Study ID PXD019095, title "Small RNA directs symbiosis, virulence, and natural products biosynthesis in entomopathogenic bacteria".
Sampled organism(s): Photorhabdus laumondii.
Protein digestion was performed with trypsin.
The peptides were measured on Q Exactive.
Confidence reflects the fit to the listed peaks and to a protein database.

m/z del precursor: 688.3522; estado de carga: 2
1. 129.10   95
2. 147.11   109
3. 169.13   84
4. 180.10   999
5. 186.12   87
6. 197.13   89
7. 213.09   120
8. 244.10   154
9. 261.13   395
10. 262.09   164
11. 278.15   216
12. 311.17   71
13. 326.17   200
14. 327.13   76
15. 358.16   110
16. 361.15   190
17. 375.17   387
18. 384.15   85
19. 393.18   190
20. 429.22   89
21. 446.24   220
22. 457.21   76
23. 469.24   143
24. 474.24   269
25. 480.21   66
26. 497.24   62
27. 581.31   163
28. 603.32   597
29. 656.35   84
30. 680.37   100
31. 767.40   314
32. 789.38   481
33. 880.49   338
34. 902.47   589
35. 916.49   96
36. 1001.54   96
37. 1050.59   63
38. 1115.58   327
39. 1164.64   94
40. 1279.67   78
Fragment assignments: {"y(1)": 147.11, "y(2)": 278.15, "y(3)": 393.18, "y(5)": 603.32, "y(7)": 789.38, "y(8)": 902.47, "y(9)": 1001.54, "y(10)": 1115.58, "b(2)": 261.13, "b(3)": 375.17, "b(4)": 474.24, "y(1)-H2O": 129.10, "b(2)-CH4SO": 197.13, "b(3)-CH4SO": 311.17, "b(4)-NH3": 457.21, "a(4)": 446.24, "parent-CH4SO^2+": 656.35, "internal M[+15.9949]N": 262.09, "internal PID": 326.17, "internal M[+15.9949]NV": 361.15}
Candidate: IM[+15.9949]NVLGEPIDMK (prob. 99%)
Elemental formula: C59H102N14O19S2
Calculated mass: 1374.6887 Da
Share of listed intensity explained: 59%
Cleavages seen: 8 of 11
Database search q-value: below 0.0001
Organism: Photorhabdus laumondii
Stretches of unproven order: I1-M2, G6-E7, P8-I9